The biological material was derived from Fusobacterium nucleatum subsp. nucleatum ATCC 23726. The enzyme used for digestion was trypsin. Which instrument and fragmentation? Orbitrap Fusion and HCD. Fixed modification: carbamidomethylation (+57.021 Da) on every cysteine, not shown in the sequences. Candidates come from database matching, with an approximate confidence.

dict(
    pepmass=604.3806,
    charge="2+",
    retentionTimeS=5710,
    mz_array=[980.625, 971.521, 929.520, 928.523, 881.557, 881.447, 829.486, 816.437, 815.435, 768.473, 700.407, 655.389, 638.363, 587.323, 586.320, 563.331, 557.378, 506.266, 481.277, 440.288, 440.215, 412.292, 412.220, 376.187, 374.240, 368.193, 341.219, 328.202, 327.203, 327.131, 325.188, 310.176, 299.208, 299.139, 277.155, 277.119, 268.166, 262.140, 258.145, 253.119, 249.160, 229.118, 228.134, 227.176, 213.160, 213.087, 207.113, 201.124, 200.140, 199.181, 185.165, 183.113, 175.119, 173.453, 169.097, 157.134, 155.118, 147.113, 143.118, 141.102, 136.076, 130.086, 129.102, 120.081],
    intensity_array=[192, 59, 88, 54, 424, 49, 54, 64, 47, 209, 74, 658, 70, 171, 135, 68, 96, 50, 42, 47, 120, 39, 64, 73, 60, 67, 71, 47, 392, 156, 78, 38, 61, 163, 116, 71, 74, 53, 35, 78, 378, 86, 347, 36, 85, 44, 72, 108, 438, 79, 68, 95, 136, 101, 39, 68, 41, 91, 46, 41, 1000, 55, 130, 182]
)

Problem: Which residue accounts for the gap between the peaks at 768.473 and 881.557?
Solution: The distance between the peaks is 113.084, which fits the residue mass of leucine or isoleucine (L/I), 113.084.

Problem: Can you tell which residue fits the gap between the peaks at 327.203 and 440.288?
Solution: Peak-to-peak difference 113.085; matches leucine or isoleucine (L/I), residue mass 113.084.

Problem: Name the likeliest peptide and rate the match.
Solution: NLVLLPAAQIR (confidence 99%)

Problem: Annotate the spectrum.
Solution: y1 at 175.12; a2 at 200.14; b2 at 228.13; a3 at 299.21; b3-17 at 310.18; b3 at 327.20; y6^2+ at 328.20; int(PAAQ) at 368.19; a4 at 412.29; b4 at 440.29; int(PAAQI) at 481.28; y6-17 at 638.36; y6 at 655.39; y7 at 768.47; y8 at 881.56; y9 at 980.63

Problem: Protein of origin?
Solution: Septum site-determining protein MinD (minD, D5RC51), residues 83 to 93.